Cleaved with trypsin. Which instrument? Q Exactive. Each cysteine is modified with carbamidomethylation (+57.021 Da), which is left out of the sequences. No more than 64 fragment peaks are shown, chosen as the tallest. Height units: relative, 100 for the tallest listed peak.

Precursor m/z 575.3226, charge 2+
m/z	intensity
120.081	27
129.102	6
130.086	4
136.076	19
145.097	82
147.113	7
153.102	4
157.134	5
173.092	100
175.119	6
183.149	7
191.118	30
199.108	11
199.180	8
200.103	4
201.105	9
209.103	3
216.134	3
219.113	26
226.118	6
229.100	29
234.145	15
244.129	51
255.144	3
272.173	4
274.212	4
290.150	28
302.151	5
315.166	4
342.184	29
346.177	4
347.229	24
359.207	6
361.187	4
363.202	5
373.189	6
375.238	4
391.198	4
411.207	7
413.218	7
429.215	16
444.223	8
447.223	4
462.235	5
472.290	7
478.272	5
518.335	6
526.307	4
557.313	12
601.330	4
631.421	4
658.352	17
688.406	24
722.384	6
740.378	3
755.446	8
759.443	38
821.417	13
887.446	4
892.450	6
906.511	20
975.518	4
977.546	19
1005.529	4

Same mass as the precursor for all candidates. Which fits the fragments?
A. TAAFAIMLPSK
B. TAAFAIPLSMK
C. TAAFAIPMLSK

C
Matches among the b and y ions: 10 for A, 10 for B and 12 for C.

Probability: 99%
Matched peaks: 120.081 = immonium F, 129.102 = y1-H2O, 130.086 = y1-NH3, 145.097 = a2, 147.113 = y1, 173.092 = b2, 191.118 = internal AF-CO, 201.105 = internal PM-CO, 216.134 = a3, 219.113 = internal AF, 226.118 = b3-H2O, 229.100 = internal PM, 234.145 = y2, 244.129 = b3, 290.150 = internal AAF, 342.184 = internal IPM, 347.229 = y3, 361.187 = internal AAFA, 363.202 = a4, 373.189 = b4-H2O, 391.198 = b4, 413.218 = internal AIPM, 429.215 = internal PMLS, 444.223 = b5-H2O, 462.235 = b5, 478.272 = y4, 557.313 = b6-H2O, 688.406 = y6, 759.443 = y7, 906.511 = y8, 977.546 = y9